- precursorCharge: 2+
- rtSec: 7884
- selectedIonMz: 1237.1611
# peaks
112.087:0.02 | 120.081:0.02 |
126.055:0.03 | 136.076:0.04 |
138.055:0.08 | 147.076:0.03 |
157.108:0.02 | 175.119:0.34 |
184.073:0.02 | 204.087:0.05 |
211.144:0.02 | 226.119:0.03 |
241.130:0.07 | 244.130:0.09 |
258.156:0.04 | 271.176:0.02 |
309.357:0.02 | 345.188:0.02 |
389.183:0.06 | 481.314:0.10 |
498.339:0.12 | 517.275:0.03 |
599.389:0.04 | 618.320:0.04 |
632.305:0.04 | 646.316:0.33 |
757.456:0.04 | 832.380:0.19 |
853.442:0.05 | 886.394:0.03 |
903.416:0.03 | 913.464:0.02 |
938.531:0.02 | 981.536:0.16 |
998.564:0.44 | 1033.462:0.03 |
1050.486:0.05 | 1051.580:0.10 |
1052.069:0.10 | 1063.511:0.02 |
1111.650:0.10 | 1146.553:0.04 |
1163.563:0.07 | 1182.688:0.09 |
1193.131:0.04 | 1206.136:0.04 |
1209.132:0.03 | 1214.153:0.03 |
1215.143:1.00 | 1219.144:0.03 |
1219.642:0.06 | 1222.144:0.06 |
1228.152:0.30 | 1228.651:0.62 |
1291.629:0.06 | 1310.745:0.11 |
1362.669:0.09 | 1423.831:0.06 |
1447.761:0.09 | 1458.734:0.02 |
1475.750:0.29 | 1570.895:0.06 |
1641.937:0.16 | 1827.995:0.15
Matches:
1) TRSTAEGEAFIQALPGSGTTPLLR	secure
PTMs: none; Elemental formula: C107H177N31O36; Calculated mass: 2472.2973 Da; Precursor error: +4.2 ppm; Bonds covered: 15 of 23; Protein match: Periplakin (PPL, O60437); Order not fixed by the main ion series: T1-R2, T4-A5, G7-E8, P15-S17, G18-T19, P21-L23
Fragment assignments: 175.119 y1 | 498.339 y4 | 599.389 y5 | 757.456 y7 | 998.564 y10 | 1111.650 y11 | 1182.688 y12 | 1310.745 y13 | 1423.831 y14 | 1570.895 y15 | 1641.937 y16 | 1827.995 y18 | 258.156 b2 | 345.188 b3 | 517.275 b5 | 646.316 b6 | 832.380 b8 | 903.416 b9 | 1050.486 b10 | 1163.563 b11 | 1291.629 b12 | 1362.669 b13 | 1475.750 b14 | 157.108 y1-H2O | 271.176 y2-NH3 | 481.314 y4-NH3 | 981.536 y10-NH3 | 241.130 b2-NH3 | 886.394 b9-NH3 | 1033.462 b10-NH3 | 1146.553 b11-NH3 | 1458.734 b14-NH3 | 618.320 a6 | 1447.761 a14 | 1228.152 parent-H2O++ | 1228.651 parent-NH3++ | 211.144 int LP | 112.087 immonium R-NH3 | 120.081 immonium F

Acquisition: The specimen is from Homo sapiens. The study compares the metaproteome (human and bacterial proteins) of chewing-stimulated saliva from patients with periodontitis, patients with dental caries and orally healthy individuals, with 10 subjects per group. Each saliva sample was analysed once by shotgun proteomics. Experimental condition: material: stimulated saliva; extract: LysC and trypsin digest; method: nano-LC C18 reversed phase, Q Exactive HF, top12 DDA HCD. Digestion protease: trypsin. Fragmented using HCD.